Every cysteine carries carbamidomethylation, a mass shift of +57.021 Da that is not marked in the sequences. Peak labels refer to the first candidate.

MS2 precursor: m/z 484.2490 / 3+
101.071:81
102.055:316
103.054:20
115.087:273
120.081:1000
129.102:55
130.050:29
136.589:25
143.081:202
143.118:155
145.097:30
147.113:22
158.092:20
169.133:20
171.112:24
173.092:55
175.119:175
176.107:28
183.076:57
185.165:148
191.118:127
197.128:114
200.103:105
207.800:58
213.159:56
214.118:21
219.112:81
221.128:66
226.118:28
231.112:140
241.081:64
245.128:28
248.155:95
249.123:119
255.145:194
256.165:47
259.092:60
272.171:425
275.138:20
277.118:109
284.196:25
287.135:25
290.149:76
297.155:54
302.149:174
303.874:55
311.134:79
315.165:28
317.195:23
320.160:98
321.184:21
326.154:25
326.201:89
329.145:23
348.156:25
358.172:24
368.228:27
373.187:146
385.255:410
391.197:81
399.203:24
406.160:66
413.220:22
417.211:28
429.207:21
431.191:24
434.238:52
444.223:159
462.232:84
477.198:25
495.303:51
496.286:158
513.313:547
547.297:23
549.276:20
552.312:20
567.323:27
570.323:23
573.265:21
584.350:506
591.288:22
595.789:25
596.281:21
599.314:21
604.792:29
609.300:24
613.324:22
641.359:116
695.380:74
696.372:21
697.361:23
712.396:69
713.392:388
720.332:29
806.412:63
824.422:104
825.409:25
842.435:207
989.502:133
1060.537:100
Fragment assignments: 101.071 imm. Q | 102.055 imm. E | 115.087 a2 | 120.081 imm. F | 136.589 y2(2+) | 143.081 b2 | 145.097 int TA-28 | 158.092 y1-17 | 173.092 int TA | 175.119 y1 | 191.118 int AF-28 | 200.103 int AQ | 219.112 int AF | 221.128 int FT-28 | 231.112 int FT-18 | 241.081 int EE-18 | 249.123 int FT | 255.145 y2-17 | 259.092 int EE | 272.171 y2 | 277.118 int FE | 290.149 b3 | 302.149 int AFT-18 | 311.134 int EAQ-18 | 320.160 int AFT | 329.145 int EAQ | 348.156 int AFE | 368.228 y3-17 | 373.187 b4-18 | 385.255 y3 | 391.197 b4 | 406.160 int FEE | 434.238 a5 | 444.223 b5-18 | 462.232 b5 | 477.198 int AFEE | 495.303 y4-18 | 496.286 y4-17 | 513.313 y4 | 567.323 y5-17 | 584.350 y5 | 591.288 b6-18 | 609.300 b6 | 695.380 y6-18 | 696.372 y6-17 | 713.392 y6 | 720.332 b7-18 | 824.422 y7-18 | 825.409 y7-17 | 842.435 y7 | 989.502 y8 | 1060.537 y9
Peptide: AAFTAFEEAQLPR (99%)
Modifications: none | Bond coverage: 11 of 12 | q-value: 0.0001 | Protein match: Coiled-coil domain-containing protein 124 (CCDC124, Q96CT7) | Protein positions: 171-183 | Organism: Homo sapiens

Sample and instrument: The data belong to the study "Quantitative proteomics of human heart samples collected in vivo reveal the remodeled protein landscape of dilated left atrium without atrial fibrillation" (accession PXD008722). This one is from Homo sapiens. Sample details: material: right atrium biopsy; clinical group: mitral valve regurgitation; fraction: 2. Digestion: trypsin. The mass spectrometer used was Q Exactive, with HCD as the fragmentation method.